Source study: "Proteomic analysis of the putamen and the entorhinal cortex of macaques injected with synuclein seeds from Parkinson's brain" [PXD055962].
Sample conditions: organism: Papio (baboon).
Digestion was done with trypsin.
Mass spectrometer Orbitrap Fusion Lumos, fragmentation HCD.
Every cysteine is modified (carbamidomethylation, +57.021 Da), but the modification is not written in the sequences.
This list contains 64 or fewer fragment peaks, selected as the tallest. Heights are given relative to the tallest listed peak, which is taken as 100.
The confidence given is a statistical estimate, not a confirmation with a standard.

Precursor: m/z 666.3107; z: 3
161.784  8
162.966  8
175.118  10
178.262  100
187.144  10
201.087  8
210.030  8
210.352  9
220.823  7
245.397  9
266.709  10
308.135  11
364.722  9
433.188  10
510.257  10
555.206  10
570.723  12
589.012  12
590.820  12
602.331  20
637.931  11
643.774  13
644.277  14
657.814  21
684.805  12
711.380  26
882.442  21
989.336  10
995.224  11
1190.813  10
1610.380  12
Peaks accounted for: 175.118 [y_1]; 711.380 [y_7]; 882.442 [y_9]; 510.257 [y_10^2]; 308.135 [b_3]; 643.774 [b_12^2]; 657.814 [y_13-H2O^2]; 644.277 [b_12^2 iso1]
Likeliest peptide: [Acetyl]-AGHTQQPSEHGNPSPAPSR
Confidence: 90%
Formula: C82H125N29O30; Mass error: -2.2 ppm; Explained intensity: 28%; Bond coverage: 5 of 18; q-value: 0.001; Observed mass: 1995.910 Da